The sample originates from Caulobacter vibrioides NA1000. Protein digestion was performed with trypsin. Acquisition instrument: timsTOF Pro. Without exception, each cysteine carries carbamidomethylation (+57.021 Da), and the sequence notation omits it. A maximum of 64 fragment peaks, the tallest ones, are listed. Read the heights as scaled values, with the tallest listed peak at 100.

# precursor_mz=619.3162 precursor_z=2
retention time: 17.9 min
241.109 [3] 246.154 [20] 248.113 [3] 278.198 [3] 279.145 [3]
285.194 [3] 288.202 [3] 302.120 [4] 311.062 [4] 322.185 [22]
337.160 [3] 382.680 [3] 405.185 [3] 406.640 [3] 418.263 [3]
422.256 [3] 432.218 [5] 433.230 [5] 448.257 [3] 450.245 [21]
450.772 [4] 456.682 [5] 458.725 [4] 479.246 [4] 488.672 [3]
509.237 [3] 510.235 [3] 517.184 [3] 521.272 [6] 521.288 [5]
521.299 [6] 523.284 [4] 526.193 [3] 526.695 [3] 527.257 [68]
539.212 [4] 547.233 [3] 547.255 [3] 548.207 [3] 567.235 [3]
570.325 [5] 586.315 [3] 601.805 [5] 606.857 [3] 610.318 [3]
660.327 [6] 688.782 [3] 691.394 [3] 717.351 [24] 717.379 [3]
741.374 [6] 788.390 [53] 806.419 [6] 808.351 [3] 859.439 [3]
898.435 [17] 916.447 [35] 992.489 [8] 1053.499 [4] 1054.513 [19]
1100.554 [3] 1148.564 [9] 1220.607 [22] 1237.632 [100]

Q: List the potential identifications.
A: ALHQAGLDADAR
Probability: 0.99

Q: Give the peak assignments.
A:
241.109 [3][unassigned] 246.154 [20][y2] 248.113 [3][unassigned] 278.198 [3][unassigned] 279.145 [3][unassigned]
285.194 [3][unassigned] 288.202 [3][unassigned] 302.120 [4][unassigned] 311.062 [4][unassigned] 322.185 [22][b3]
337.160 [3][internal HQA] 382.680 [3][unassigned] 405.185 [3][unassigned] 406.640 [3][unassigned] 418.263 [3][unassigned]
422.256 [3][unassigned] 432.218 [5][y4] 433.230 [5][unassigned] 448.257 [3][unassigned] 450.245 [21][b4]
450.772 [4][unassigned] 456.682 [5][unassigned] 458.725 [4][y9^2] 479.246 [4][unassigned] 488.672 [3][unassigned]
509.237 [3][unassigned] 510.235 [3][unassigned] 517.184 [3][unassigned] 521.272 [6][unassigned] 521.288 [5][b5]
521.299 [6][unassigned] 523.284 [4][unassigned] 526.193 [3][unassigned] 526.695 [3][unassigned] 527.257 [68][y10^2]
539.212 [4][unassigned] 547.233 [3][unassigned] 547.255 [3][y5] 548.207 [3][unassigned] 567.235 [3][unassigned]
570.325 [5][unassigned] 586.315 [3][unassigned] 601.805 [5][unassigned] 606.857 [3][unassigned] 610.318 [3][prec-H2O^2]
660.327 [6][y6] 688.782 [3][unassigned] 691.394 [3][b7] 717.351 [24][y7] 717.379 [3][unassigned]
741.374 [6][unassigned] 788.390 [53][y8] 806.419 [6][b8] 808.351 [3][unassigned] 859.439 [3][b9-H2O]
898.435 [17][y9-H2O] 916.447 [35][y9] 992.489 [8][b10] 1053.499 [4][y10] 1054.513 [19][unassigned]
1100.554 [3][unassigned] 1148.564 [9][y11-H2O] 1220.607 [22][unassigned] 1237.632 [100][prec]

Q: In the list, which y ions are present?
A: y2, y4, y5, y6, y7, y8, y9 and y10.

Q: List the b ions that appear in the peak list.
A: b3, b4, b5, b7, b8 and b10.